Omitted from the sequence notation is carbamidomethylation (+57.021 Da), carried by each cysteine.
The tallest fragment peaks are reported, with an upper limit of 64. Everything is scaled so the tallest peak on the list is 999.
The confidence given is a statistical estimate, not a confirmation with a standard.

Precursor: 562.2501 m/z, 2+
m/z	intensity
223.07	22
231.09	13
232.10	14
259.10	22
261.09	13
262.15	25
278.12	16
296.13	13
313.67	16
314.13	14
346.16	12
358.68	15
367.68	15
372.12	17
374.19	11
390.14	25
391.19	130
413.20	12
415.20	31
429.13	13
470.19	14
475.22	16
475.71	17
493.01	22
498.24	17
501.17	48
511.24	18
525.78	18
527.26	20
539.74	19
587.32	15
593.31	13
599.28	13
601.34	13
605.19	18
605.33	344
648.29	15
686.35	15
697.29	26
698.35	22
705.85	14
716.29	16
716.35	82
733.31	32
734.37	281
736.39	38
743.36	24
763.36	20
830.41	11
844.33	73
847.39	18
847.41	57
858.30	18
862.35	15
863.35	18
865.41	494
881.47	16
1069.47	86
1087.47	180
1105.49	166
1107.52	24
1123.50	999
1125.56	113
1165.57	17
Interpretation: EEMEK(hib)ESR, probability 90%
Modifications: hydroxyisobutyrylation on K5
Share of listed intensity explained: 68%
Taxon: Mus musculus
Measured neutral mass: 1122.486 Da
Residues the ladder does not order: S7-R8
Annotated peaks: 262.15 [y2]; 391.19 [y3]; 605.33 [y4]; 734.37 [y5]; 367.68 [y5^2]; 865.41 [y6]; 390.14 [b3]; 733.31 [b5]; 862.35 [b6]; 587.32 [y4-H2O]; 716.35 [y5-H2O]; 358.68 [y5-H2O^2]; 847.39 [y6-H2O]; 372.12 [b3-H2O]; 501.17 [b4-H2O]; 716.29 [b5-NH3]; 844.33 [b6-H2O]; 231.09 [a2]; 1123.50 [precursor]; 261.09 [int. EM]; 475.22 [int. MEK(hib)]

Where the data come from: Biological source: Mus musculus. Recorded for this sample: material: kidney. Proteolytic enzyme: trypsin. MS/MS acquired on timsTOF Pro. Multiply charged fragments may be listed at their singly charged m/z, since the data were charge-deconvoluted.